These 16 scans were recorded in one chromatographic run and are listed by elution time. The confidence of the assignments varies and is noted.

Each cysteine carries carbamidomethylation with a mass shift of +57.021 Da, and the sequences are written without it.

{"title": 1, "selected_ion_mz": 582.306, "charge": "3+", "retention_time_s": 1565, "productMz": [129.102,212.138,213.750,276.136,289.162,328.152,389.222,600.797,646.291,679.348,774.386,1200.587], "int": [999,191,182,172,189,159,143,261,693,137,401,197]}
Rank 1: M(+15.99)KIGVPTEVKNNENR
Match probability: 90%
Theoretical neutral mass: 1743.8938 Da
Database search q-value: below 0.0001
Peak labels: b2-64 (212.138) | b2 (276.136) | y2 (289.162) | int. PTE (328.152) | b3 (389.222) | y10^2 (600.797) | y5 (646.291) | y6 (774.386) | y10 (1200.587)

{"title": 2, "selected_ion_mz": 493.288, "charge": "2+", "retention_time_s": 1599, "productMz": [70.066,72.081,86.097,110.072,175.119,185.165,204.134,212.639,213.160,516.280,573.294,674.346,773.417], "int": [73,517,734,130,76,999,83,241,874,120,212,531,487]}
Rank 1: VLVTGPSGAGK
Match probability: 99%
Theoretical neutral mass: 984.5604 Da
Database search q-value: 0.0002
Peak labels: immonium P (70.066) | immonium V (72.081) | immonium L/I (86.097) | a2 (185.165) | y2 (204.134) | b2 (213.160) | y6 (516.280) | y7 (573.294) | y8 (674.346) | y9 (773.417)

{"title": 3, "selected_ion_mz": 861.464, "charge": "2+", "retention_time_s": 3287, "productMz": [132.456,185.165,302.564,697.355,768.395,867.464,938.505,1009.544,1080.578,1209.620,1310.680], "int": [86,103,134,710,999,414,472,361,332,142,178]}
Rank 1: VLAGATEAAAVAPAPAGER
Match probability: 90%
Theoretical neutral mass: 1720.9108 Da
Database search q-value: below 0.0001
Peak labels: a2 (185.165) | y7 (697.355) | y8 (768.395) | y9 (867.464) | y10 (938.505) | y11 (1009.544) | y12 (1080.578) | y13 (1209.620) | y14 (1310.680)

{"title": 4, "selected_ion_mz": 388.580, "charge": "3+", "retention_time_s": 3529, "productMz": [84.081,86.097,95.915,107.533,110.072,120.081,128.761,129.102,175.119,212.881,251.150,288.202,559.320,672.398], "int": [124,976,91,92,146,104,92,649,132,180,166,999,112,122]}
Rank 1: IKLHLGVDIR
Match probability: 90%
Theoretical neutral mass: 1162.7186 Da
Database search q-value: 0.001
Peak labels: immonium K-17 (84.081) | immonium L/I (86.097) | immonium H (110.072) | y1 (175.119) | int. LH (251.150) | y2 (288.202) | y5 (559.320) | y6 (672.398)

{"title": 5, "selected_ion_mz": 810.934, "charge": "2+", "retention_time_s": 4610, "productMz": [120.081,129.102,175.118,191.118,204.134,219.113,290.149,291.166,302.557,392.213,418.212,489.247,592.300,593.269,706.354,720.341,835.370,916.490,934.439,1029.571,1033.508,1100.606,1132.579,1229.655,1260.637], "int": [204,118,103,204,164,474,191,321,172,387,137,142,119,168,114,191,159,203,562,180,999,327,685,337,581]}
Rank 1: SFRSDLPLLAETSGK
Match probability: 99%
Theoretical neutral mass: 1619.8519 Da
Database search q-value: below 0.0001
Peak labels: immonium F (120.081) | y1-18 (129.102) | y2 (204.134) | y3 (291.166) | y4 (392.213) | y6 (592.300) | b5 (593.269) | b6 (706.354) | b8 (916.490) | b9 (1029.571) | b10 (1100.606) | b11 (1229.655)
Probably mixed in: FAAAGAVVVDNSSAWR (2+), giving y1 (175.118) | b2 (219.113) | b3 (290.149) | b5 (418.212) | b6 (489.247) | y6 (720.341) | y7 (835.370) | y8 (934.439) | y9 (1033.508) | y10 (1132.579) | y12 (1260.637)

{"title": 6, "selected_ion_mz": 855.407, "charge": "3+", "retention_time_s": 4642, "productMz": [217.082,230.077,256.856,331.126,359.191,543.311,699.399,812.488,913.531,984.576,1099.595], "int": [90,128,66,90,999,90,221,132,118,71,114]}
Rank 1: GGDTGSGSGDEAKGFAADATIGVALPDK
Match probability: 90%
Theoretical neutral mass: 2563.2038 Da
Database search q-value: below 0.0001
Peak labels: int. DT (217.082) | b3 (230.077) | b4 (331.126) | y3 (359.191) | y5 (543.311) | y7 (699.399) | y8 (812.488) | y9 (913.531) | y10 (984.576) | y11 (1099.595)

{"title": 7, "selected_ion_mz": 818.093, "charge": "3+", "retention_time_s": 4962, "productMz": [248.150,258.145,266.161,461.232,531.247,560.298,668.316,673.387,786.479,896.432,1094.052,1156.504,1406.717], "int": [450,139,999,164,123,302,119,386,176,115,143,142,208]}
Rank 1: HKPTFANHIDSGDFVIIVNAEK
Match probability: 85%
Theoretical neutral mass: 2451.2547 Da
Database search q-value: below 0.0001
Peak labels: b2-18 (248.150) | y2-18 (258.145) | b2 (266.161) | y4 (461.232) | y5 (560.298) | int. PTFANH (668.316) | y6 (673.387) | y7 (786.479) | y20^2 (1094.052) | y13 (1406.717)

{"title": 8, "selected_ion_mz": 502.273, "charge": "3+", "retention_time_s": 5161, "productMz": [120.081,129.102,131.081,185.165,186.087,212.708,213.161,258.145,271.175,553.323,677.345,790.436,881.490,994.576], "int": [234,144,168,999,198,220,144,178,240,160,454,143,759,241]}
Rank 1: SAVLNMVITETGAAK
Match probability: 60%
Peak labels: y1-18 (129.102) | a2 (131.081) | b3 (258.145) | y3-18 (271.175) | y7 (677.345) | y8 (790.436)

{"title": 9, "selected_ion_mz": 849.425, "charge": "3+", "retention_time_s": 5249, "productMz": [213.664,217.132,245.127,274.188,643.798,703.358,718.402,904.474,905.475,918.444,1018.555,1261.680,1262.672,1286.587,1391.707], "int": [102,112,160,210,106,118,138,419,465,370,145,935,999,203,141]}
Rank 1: NGFRLDGASHTEPFLGETLTEVR
Match probability: 90%
Theoretical neutral mass: 2545.2561 Da
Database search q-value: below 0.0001
Peak labels: int. PF-28 (217.132) | int. PF (245.127) | y2 (274.188) | b6 (703.358) | y8 (904.474) | y8 13C (905.475) | b9 (918.444) | y11 (1261.680) | y11 13C (1262.672)

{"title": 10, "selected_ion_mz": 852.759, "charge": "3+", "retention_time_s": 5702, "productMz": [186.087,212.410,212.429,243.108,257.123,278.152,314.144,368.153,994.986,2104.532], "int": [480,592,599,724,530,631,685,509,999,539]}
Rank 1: AAGGQALPIVGDVRDDDDITEAVMK
Match probability: 60%
Peak labels: int. AGG (186.087) | int. GGQ (243.108) | b4 (257.123) | y2 (278.152) | int. AGGQ (314.144) | b5-17 (368.153)

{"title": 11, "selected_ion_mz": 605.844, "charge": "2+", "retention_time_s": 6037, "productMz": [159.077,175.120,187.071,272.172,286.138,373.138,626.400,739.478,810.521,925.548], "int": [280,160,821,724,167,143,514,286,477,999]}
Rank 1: DAVDALQLLPR
Match probability: 99%
Theoretical neutral mass: 1209.6717 Da
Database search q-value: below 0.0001
Peak labels: a2 (159.077) | y1 (175.120) | b2 (187.071) | y2 (272.172) | b3 (286.138) | y5 (626.400) | y6 (739.478) | y7 (810.521) | y8 (925.548)

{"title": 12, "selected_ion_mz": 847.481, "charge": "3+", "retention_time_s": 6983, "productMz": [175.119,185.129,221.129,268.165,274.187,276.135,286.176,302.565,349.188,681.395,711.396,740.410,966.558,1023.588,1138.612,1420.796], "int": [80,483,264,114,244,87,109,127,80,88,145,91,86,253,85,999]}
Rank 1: IATFGAFVSLLPGKDGLLHVTEVR
Match probability: 90%
Theoretical neutral mass: 2539.4162 Da
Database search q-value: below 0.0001
Peak labels: y1 (175.119) | b2 (185.129) | b3-18 (268.165) | y2 (274.187) | int. FGA (276.135) | b3 (286.176) | y6 (740.410) | y8 (966.558) | y9 (1023.588) | y10 (1138.612) | y13 (1420.796)

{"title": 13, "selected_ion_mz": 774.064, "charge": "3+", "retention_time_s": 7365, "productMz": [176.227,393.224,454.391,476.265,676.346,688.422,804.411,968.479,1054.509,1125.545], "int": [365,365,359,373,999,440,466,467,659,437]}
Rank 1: GVHVITVNDFLASYQAELMGR
Match probability: 90%
Theoretical neutral mass: 2319.1682 Da
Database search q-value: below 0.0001
Peak labels: b4 (393.224) | y4 (476.265) | y6 (676.346) | b7-18 (688.422) | y7 (804.411) | y9 (1054.509) | y10 (1125.545)

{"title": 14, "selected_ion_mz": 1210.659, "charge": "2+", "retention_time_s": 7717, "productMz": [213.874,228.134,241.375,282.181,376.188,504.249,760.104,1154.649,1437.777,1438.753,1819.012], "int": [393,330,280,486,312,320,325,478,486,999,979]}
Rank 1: VQFEVPAIVPADPDANVADLLVK
Match probability: 60%
Peak labels: b2 (228.134) | int. PAI (282.181) | int. FEV (376.188) | b4 (504.249) | y11 (1154.649) | y14 (1437.777)

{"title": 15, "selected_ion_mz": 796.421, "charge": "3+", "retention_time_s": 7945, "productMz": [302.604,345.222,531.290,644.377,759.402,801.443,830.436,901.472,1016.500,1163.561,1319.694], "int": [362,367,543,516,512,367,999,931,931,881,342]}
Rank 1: VTDGTLTLPVAGVFDAADIADAVR
Match probability: 90%
Theoretical neutral mass: 2386.2380 Da
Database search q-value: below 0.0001
Peak labels: y3 (345.222) | y5 (531.290) | y6 (644.377) | y7 (759.402) | b8 (801.443) | y8 (830.436) | y9 (901.472) | y10 (1016.500) | y11 (1163.561)

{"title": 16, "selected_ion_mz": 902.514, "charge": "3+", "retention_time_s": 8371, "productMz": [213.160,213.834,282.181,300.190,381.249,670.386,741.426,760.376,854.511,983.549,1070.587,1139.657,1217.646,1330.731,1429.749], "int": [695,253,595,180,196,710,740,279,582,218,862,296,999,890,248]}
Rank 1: VLSVIGDKEVVHVLFSEIAPLVADR
Match probability: 90%
Theoretical neutral mass: 2704.5164 Da
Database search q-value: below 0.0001
Peak labels: b2 (213.160) | b3-18 (282.181) | b3 (300.190) | b4-18 (381.249) | y6 (670.386) | y7 (741.426) | y8 (854.511) | y9 (983.549) | y10 (1070.587) | b11 (1139.657) | y11 (1217.646) | y12 (1330.731)

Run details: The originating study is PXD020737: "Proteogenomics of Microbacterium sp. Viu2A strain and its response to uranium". The sample originates from Microbacterium sp. Conditions of this sample: strain: Viu2A. The peptides come from proteins digested with trypsin. Acquisition was done on Q Exactive HF.